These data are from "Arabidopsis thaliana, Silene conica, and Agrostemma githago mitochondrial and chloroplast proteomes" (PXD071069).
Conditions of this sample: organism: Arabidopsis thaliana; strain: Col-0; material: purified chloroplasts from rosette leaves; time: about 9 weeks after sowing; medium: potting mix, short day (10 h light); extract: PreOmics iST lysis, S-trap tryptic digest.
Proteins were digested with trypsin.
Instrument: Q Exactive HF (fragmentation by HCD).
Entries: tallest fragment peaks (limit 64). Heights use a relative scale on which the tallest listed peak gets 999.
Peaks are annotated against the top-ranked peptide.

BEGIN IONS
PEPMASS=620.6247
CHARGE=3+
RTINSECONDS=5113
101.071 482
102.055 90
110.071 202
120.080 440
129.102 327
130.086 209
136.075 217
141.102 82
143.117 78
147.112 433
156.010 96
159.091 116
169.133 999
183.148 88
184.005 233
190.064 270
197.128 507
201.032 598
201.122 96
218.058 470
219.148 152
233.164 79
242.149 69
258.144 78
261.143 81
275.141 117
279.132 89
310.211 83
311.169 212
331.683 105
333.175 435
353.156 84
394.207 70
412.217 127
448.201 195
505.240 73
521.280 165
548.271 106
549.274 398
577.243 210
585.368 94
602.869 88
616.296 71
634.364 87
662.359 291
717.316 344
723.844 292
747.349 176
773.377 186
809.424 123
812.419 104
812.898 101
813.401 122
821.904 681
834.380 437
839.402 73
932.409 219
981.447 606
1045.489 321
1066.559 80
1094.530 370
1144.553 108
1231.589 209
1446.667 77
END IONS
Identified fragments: y1 (147.112) | y3 (333.175) | y4 (448.201) | y5 (577.243) | y7 (747.349) | y8 (834.380) | y9 (981.447) | y10 (1094.530) | y11 (1231.589) | y11²⁺ (616.296) | y13 (1446.667) | y13²⁺ (723.844) | y14²⁺ (773.377) | y15²⁺ (821.904) | y15³⁺ (548.271) | b2 (218.058) | y1-H2O (129.102) | y1-NH3 (130.086) | y2-H2O (258.144) | y15-H2O²⁺ (812.898) | a2 (190.064) | internal PV-CO (169.133) | internal PV (197.128) | internal PVN (311.169) | internal NTH (353.156) | internal PVNT (412.217) | internal PVNTH (549.274) | internal PVNTHL (662.359) | imm E (102.055) | imm H (110.071) | imm F (120.080) | y15-H2O²⁺ 13C (813.401)
Suggested sequence: GC[Carbamidomethyl]PVNTHLFSGIEDGEK (prob. 99%)
Modifications: carbamidomethylation on C2; Explained intensity: 66%; Bonds covered: 12 of 16; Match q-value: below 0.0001; Measured neutral mass: 1858.852 Da